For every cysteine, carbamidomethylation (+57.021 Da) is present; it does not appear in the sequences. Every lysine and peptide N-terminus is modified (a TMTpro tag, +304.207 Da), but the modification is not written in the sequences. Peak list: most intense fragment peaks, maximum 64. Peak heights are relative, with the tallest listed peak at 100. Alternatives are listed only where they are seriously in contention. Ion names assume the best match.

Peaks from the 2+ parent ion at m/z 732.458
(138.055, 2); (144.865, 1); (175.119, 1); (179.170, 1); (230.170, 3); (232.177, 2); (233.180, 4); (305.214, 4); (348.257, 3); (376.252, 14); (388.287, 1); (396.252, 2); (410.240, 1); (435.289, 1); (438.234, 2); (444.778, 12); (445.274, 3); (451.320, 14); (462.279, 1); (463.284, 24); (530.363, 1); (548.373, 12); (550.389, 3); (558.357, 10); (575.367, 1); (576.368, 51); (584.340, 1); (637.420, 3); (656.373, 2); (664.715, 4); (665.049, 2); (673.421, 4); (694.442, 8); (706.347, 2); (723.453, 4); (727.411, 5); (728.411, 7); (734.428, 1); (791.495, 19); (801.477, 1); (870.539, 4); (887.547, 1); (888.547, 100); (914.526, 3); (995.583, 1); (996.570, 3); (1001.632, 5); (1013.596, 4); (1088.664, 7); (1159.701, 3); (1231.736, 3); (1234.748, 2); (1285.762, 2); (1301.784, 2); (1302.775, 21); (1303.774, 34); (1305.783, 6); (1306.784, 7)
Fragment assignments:
- y1, 451.320
- y2, 550.389
- y3, 637.420
- y4, 694.442
- y5, 791.495
- y5²⁺, 396.252
- y6, 888.547
- y6²⁺, 444.778
- y7, 1001.632
- y8, 1088.664
- b1, 376.252
- b2, 463.284
- b3, 576.368
- b4, 673.421
- b7, 914.526
- b8, 1013.596
- y6-H2O, 870.539
- b2-H2O, 445.274
- b3-H2O, 558.357
- b8-H2O, 995.583
- a1, 348.257
- a2, 435.289
- a3, 548.373
- p-H2O²⁺, 723.453
- internal PPGSV, 438.234
- intact tag, 305.214
Best candidate: ASLPPGSVK (99%)
Molecular formula: C54[13C]14H116N12[15N]4O18
Share of listed intensity explained: 71%
Taxon: Mus musculus
Measured neutral mass: 1462.901 Da
Residues the ladder does not order: none

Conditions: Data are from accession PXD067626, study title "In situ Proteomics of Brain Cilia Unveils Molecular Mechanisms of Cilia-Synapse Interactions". The material is from Mus musculus. Sample details: extract: streptavidin-enriched biotinylated proteins; fraction: fraction 8. enzyme=trypsin. The fragments were produced by HCD.